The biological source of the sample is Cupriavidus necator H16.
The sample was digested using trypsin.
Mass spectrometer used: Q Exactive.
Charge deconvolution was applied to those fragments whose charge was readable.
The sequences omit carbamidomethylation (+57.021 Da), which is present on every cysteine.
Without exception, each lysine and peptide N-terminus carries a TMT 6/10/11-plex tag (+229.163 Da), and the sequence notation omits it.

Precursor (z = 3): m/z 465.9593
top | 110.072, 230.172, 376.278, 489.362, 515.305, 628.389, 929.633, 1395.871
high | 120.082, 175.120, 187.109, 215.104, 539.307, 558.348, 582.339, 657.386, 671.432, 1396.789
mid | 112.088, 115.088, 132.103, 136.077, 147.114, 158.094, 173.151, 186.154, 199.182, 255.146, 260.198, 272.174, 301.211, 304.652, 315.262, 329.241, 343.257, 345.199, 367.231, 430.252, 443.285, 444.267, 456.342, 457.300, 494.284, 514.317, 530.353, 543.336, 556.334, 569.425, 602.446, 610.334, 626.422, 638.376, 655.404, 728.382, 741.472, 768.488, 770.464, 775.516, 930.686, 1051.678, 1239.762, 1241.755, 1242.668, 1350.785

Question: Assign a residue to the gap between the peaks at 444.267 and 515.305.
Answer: The separation is 71.038, consistent with alanine (A) at residue mass 71.037.

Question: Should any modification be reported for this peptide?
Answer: No reportable modification.

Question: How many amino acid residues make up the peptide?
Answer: It has 11 residues.

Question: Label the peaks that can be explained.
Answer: y1 +R at 175.120; y2 +P at 272.174; y5 +GAR at 556.334; y6 +V at 655.404; y7 +L at 768.488; y10 +VAL at 1051.678; b1 +D at 345.199; b2 +V at 444.267; b3 +A at 515.305; b4 +L at 628.389; b5 +L at 741.472; y1-NH3 at 158.094; y2-NH3 at 255.146; y5-NH3 at 539.307; y6-NH3 at 638.376; precursor at 1395.871; R-NH3 immonium at 112.088; cleaved tag at 230.172

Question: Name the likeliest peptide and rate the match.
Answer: DVALLVGARPR (firm)